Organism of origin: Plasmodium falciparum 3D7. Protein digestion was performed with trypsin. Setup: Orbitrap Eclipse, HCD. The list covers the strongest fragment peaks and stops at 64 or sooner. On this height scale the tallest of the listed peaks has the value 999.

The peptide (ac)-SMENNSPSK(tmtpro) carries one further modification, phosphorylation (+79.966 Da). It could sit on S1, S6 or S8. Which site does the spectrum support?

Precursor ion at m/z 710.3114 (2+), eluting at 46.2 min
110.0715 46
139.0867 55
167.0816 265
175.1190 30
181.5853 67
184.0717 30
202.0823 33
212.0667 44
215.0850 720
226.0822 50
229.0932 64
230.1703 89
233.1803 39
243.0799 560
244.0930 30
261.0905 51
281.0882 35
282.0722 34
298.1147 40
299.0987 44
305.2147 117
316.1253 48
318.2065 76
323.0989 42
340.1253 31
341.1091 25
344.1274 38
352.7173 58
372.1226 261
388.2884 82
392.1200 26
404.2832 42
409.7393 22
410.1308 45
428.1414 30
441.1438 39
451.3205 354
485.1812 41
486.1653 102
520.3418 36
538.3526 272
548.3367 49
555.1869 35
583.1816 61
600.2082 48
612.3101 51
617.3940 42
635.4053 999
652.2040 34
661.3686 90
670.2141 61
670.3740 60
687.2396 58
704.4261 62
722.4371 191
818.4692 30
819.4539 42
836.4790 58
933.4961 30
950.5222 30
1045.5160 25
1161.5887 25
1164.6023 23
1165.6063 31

S1 carries the modification: (ac)-S(ph)MENNSPSK(tmtpro). Ion(s) y4 at 722.4371, y5 at 836.4790 and y6 at 950.5222: match for S1, no match for S6. It is S1, and not S8, that fits y2 at 538.3526, y3 at 635.4053 and y4 at 722.4371.

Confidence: firm
Fragment ions:
  184.0717 int. NS-H2O
  202.0823 int. NS
  226.0822 int. EN-H2O
  229.0932 int. NN
  243.0799 b2-H3PO4
  244.0930 int. EN
  261.0905 int. ME
  298.1147 int. NNS-H2O
  305.2147 cleaved tag
  316.1253 int. NNS
  352.7173 y4-H2O++
  372.1226 b3-H3PO4
  409.7393 y5-H2O++
  451.3205 y1
  486.1653 b4-H3PO4
  520.3418 y2-H2O
  538.3526 y2
  600.2082 b5-H3PO4
  617.3940 y3-H2O
  635.4053 y3
  687.2396 b6-H3PO4
  704.4261 y4-H2O
  722.4371 y4
  818.4692 y5-H2O
  819.4539 y5-NH3
  836.4790 y5
  933.4961 y6-NH3
  950.5222 y6